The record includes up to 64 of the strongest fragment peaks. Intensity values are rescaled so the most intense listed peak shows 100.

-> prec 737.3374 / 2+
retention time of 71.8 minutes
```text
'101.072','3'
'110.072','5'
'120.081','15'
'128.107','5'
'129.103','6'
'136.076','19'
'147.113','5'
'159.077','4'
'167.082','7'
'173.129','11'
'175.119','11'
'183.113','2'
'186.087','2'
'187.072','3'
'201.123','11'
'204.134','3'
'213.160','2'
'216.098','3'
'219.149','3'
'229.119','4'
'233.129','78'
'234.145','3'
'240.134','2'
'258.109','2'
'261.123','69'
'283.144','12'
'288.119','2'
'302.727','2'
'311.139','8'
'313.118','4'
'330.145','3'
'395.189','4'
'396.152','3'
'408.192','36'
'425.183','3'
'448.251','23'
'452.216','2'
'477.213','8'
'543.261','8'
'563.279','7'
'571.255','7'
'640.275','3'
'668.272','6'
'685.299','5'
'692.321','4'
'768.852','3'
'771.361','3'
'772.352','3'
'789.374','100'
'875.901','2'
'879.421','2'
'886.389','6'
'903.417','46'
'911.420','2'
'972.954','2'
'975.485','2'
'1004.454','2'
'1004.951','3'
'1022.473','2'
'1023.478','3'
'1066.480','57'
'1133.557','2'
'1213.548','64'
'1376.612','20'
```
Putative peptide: PYFYNPEDSSVR
Match probability: 99%
Not ruled out: none in contention
Mods: none; Chemical formula: C67H92N16O22; Monoisotopic mass: 1472.6572 Da; Mass error: +2.1 ppm; Protein: Rho GTPase-activating protein 27 (ARHGAP27, Q6ZUM4); Protein's organism: Homo sapiens
Annotation: 120.081 = immonium F, 136.076 = immonium Y, 175.119 = y(1), 233.129 = a(2), 261.123 = b(2), 283.144 = internal-YF-CO, 311.139 = internal-YF, 395.189 = y(7)^2+, 408.192 = b(3), 425.183 = internal-FYN, 448.251 = y(4), 452.216 = y(8)^2+, 543.261 = a(4), 563.279 = y(5), 571.255 = b(4), 668.272 = b(5)-NH3, 685.299 = b(5), 692.321 = y(6), 771.361 = y(7)-H2O, 772.352 = y(7)-NH3, 789.374 = y(7), 886.389 = y(8)-NH3, 903.417 = y(8), 1066.480 = y(9), 1213.548 = y(10), 1376.612 = y(11)

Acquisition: This sample is of Homo sapiens origin. Conditions of this sample: material: saliva; clinical group: healthy; fraction: 2. enzyme=trypsin. MS2 fragmentation method: HCD.